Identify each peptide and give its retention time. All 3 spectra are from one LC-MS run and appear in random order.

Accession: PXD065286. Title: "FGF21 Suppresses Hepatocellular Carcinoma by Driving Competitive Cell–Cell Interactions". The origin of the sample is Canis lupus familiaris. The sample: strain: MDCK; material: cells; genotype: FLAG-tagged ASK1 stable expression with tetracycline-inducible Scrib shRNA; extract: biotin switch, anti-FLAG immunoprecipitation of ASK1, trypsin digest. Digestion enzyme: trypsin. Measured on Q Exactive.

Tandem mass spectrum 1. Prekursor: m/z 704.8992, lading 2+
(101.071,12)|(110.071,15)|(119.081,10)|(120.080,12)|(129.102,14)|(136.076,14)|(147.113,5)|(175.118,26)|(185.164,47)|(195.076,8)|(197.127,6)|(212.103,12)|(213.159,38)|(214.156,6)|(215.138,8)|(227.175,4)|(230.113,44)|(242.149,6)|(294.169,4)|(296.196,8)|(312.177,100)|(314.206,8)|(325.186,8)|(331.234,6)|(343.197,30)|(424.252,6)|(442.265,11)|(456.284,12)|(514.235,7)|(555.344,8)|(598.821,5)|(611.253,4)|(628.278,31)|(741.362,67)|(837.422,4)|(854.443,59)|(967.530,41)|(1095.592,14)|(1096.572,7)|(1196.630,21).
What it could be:
* VLTQLILNSDHR [0.99]
Peak identities:
- 101.07: Q immonium
- 110.07: H immonium
- 175.12: y1
- 185.16: a2
- 197.13: int. LT-H2O
- 212.10: int. TQ-H2O
- 213.16: b2
- 214.16: int. QL-CO
- 215.14: int. LT
- 227.18: int. LI
- 230.11: int. TQ
- 242.15: int. QL
- 294.17: y2-H2O
- 296.20: b3-H2O
- 312.18: y2
- 314.21: b3
- 325.19: int. LTQ-H2O
- 343.20: int. LTQ
- 424.25: b4-H2O
- 442.27: b4
- 456.28: int. LTQL
- 514.24: y4
- 555.34: b5
- 598.82: y10^2
- 611.25: y5-NH3
- 628.28: y5
- 741.36: y6
- 837.42: y7-NH3
- 854.44: y7
- 967.53: y8
- 1095.59: y9
- 1196.63: y10
RT: 38.1 min

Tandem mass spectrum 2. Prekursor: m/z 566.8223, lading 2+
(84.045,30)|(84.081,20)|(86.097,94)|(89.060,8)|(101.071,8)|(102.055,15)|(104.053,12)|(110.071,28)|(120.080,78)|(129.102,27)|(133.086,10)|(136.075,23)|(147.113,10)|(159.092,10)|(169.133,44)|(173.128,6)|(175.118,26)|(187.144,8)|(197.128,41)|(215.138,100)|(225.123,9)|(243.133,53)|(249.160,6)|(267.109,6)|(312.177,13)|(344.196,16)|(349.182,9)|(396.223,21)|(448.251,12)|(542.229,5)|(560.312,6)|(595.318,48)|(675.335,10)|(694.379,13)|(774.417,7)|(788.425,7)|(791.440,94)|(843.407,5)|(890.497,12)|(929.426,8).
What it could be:
* EIVPVFVSSR [0.99]
Peak identities:
- 84.05: E-H2O immonium
- 86.10: L/I immonium
- 102.06: a1
- 120.08: F immonium
- 169.13: int. VP-CO
- 175.12: y1
- 197.13: int. VP
- 215.14: a2
- 225.12: b2-H2O
- 243.13: b2
- 344.20: int. PVF
- 349.18: y3
- 396.22: y7^2
- 448.25: y4
- 595.32: y5
- 694.38: y6
- 774.42: y7-NH3
- 791.44: y7
RT: 43.1 min

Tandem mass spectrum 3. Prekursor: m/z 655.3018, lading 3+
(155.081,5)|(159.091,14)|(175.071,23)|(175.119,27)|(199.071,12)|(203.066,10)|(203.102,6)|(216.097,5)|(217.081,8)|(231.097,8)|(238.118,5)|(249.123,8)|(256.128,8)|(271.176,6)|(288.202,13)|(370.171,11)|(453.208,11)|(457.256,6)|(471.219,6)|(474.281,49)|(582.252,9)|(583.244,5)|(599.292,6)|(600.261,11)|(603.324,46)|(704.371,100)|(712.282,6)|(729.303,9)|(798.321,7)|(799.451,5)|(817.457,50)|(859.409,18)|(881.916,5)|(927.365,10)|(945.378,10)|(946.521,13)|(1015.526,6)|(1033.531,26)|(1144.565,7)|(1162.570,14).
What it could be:
* DSPGTNTEESELTEWLR [0.99]
Peak identities:
- 155.08: int. PG
- 159.09: W immonium
- 175.07: a2
- 175.12: y1
- 199.07: int. ES-H2O
- 203.07: b2
- 203.10: int. TE-CO
- 216.10: int. TN
- 217.08: int. ES
- 231.10: int. TE
- 238.12: int. PGT-H2O
- 256.13: int. PGT
- 271.18: y2-NH3
- 288.20: y2
- 370.17: int. PGTN
- 457.26: y3-NH3
- 471.22: int. PGTNT
- 474.28: y3
- 600.26: int. PGTNTE
- 603.32: y4
- 704.37: y5
- 799.45: y6-H2O
- 817.46: y6
- 1015.53: y8-H2O
- 1033.53: y8
- 1144.57: y9-H2O
- 1162.57: y9
RT: 64.3 min